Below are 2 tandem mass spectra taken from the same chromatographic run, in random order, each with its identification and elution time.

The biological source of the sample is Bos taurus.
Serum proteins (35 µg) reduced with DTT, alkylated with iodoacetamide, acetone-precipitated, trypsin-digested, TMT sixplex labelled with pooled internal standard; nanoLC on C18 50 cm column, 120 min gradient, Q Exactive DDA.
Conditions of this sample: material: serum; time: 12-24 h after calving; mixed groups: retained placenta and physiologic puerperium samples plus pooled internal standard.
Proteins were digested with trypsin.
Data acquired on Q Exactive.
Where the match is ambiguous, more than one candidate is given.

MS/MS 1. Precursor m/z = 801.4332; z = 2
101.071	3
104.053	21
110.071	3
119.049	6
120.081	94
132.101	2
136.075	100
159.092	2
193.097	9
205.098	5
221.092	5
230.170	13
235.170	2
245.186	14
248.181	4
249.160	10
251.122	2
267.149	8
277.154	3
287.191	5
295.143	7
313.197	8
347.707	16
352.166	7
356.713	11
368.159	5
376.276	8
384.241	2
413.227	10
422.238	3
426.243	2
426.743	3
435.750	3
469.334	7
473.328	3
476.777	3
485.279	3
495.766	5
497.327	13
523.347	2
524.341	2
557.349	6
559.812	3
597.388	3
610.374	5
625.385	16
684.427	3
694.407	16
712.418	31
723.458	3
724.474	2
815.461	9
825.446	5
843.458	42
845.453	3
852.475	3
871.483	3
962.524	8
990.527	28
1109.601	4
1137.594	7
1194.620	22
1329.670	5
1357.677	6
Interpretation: [TMT6plex]-GPIQSMFFGYLL
Est. probability: 99%
Peak assignments:
m/z 101.071: imm Q
m/z 104.053: imm M
m/z 120.081: imm F
m/z 132.101: y1
m/z 136.075: imm Y
m/z 193.097: internal-GY-CO
m/z 205.098: internal-FG
m/z 221.092: internal-GY
m/z 230.170: tag ion
m/z 245.186: y2
m/z 249.160: internal-YL-CO
m/z 267.149: internal-FF-CO
m/z 277.154: internal-YL
m/z 287.191: b1
m/z 295.143: internal-FF
m/z 352.166: internal-FFG
m/z 368.159: internal-FGY
m/z 384.241: b2
m/z 469.334: a3
m/z 497.327: b3
m/z 597.388: a4
m/z 625.385: b4
m/z 684.427: a5
m/z 694.407: b5-H2O
m/z 712.418: b5
m/z 815.461: a6
m/z 825.446: b6-H2O
m/z 843.458: b6
m/z 990.527: b7
m/z 1109.601: a8
m/z 1137.594: b8
m/z 1194.620: b9
m/z 1357.677: b10
Retention time: 128.9 min

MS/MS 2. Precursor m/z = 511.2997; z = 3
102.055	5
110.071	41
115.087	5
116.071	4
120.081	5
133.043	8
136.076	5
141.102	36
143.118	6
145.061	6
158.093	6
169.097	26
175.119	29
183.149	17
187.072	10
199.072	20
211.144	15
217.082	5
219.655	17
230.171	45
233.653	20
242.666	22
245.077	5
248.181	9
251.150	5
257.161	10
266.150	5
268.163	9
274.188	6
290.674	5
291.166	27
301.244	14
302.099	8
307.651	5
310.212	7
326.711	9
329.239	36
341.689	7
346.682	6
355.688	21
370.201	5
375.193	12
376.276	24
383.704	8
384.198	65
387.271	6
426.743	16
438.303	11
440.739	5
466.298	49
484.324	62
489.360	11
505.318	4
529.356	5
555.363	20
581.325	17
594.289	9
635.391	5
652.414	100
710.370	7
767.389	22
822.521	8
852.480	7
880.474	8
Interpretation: [TMT6plex]-VHN[Deamidated]EGLPAPIVR
Est. probability: 99%
Peak assignments:
m/z 102.055: imm E
m/z 110.071: imm H
m/z 141.102: internal-PA-CO
m/z 158.093: y1-NH3
m/z 169.097: internal-PA
m/z 175.119: y1
m/z 183.149: internal-LP-CO
m/z 187.072: internal-EG
m/z 211.144: internal-LP
m/z 217.082: internal-N[Deamidated]E-CO
m/z 230.171: tag ion
m/z 233.653: b2(2+)
m/z 242.666: y4(2+)
m/z 245.077: internal-N[Deamidated]E
m/z 257.161: y2-NH3
m/z 266.150: internal-PAP
m/z 274.188: y2
m/z 291.166: b3(2+)
m/z 301.244: a1
m/z 302.099: internal-N[Deamidated]EG
m/z 310.212: internal-PIV
m/z 326.711: y6(2+)
m/z 329.239: b1
m/z 346.682: b4-H2O(2+)
m/z 355.688: b4(2+)
m/z 375.193: b5-H2O(2+)
m/z 384.198: b5(2+)
m/z 387.271: y3
m/z 438.303: a2
m/z 440.739: b6(2+)
m/z 466.298: b2
m/z 484.324: y4
m/z 555.363: y5
m/z 581.325: b3
m/z 635.391: y6-NH3
m/z 652.414: y6
m/z 710.370: b4
m/z 767.389: b5
m/z 822.521: y8
m/z 852.480: a6
m/z 880.474: b6
Retention time: 61.3 min